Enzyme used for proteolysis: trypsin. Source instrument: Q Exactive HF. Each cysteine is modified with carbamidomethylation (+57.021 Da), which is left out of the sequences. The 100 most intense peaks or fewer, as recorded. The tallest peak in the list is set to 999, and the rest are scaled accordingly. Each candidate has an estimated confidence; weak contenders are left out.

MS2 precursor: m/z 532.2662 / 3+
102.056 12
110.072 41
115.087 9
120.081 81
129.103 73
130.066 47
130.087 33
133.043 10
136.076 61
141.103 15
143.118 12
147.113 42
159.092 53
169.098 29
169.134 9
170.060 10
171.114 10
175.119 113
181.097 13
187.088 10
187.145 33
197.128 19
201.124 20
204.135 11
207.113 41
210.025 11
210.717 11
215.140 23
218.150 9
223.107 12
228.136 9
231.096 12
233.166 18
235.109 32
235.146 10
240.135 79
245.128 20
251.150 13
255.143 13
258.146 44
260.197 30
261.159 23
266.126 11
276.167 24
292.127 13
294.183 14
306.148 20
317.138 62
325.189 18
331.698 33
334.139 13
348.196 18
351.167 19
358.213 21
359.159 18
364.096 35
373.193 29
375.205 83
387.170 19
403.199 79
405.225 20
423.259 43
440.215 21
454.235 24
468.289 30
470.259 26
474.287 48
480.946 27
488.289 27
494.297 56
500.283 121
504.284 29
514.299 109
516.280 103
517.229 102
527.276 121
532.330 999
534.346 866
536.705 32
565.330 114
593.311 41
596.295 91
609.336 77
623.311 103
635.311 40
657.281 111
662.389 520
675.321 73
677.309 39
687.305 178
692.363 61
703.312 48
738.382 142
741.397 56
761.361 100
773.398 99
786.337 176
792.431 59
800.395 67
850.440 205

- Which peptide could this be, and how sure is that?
  * KDDSAWTEPAAYLK | 99%

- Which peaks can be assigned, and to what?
  imm(E) at 102.056, y1-H2O at 129.103, y1-NH3 at 130.087, imm(Y) at 136.076, y1 at 147.113, imm(W) at 159.092, int. PAA at 240.135, y2 at 260.197, int. AAY at 306.148, y6^2 at 331.698, int. AYL at 348.196, b3 at 359.159, int. PAAY at 403.199, y3 at 423.259, y4 at 494.297, int. PAAYL at 516.280, b5 at 517.229, y5 at 565.330, y6 at 662.389, b6 at 703.312, b7-H2O at 786.337

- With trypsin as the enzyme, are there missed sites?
  missed=1; after K1.